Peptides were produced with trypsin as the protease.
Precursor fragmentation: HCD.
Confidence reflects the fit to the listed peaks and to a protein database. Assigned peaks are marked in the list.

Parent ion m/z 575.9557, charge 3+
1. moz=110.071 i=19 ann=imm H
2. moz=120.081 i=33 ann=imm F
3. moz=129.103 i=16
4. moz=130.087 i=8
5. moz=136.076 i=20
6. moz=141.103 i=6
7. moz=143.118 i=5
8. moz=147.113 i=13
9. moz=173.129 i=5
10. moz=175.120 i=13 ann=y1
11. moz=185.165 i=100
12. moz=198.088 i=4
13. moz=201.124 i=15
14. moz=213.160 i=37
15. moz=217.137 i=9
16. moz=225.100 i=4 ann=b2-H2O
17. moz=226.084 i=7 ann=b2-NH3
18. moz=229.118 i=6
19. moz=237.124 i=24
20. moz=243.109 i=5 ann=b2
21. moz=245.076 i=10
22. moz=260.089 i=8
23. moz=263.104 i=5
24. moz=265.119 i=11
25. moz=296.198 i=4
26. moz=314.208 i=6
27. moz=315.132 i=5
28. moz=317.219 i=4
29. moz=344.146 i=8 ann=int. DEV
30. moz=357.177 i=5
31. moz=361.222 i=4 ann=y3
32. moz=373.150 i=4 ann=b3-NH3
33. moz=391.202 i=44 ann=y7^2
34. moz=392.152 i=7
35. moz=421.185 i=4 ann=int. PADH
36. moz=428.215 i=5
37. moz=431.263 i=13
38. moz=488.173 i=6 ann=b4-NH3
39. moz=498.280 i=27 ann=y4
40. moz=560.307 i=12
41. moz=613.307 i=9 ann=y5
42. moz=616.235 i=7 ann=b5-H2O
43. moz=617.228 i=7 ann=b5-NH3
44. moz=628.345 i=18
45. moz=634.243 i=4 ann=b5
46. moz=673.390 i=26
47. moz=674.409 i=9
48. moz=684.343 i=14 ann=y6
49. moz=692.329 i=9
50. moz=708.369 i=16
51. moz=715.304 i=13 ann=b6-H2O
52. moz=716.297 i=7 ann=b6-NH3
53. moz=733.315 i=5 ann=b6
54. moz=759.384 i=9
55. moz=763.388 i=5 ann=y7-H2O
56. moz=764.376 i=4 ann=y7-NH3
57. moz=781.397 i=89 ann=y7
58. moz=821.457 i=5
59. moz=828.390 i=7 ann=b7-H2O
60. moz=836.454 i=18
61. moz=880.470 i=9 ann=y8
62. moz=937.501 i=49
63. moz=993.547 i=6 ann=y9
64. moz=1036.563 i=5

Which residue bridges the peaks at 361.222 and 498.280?
The two peaks differ by 137.058; this matches histidine (H), residue mass 137.059.

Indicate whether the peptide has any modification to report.
None to report.

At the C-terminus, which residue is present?
R (arginine).

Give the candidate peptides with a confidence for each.
QNFDEVLVPADHVSR
Probability: 99%

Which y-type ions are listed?
y1, y3, y4, y5, y6, y7, y8 and y9.

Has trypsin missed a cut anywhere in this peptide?
No, none.

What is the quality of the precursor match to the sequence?
Calculation gives m/z 575.9567, hence an error of -1.7 ppm.

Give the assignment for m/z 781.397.
For m/z 781.397, the assignment is y7: the last 7 residues (PADHVSR), charge 1+.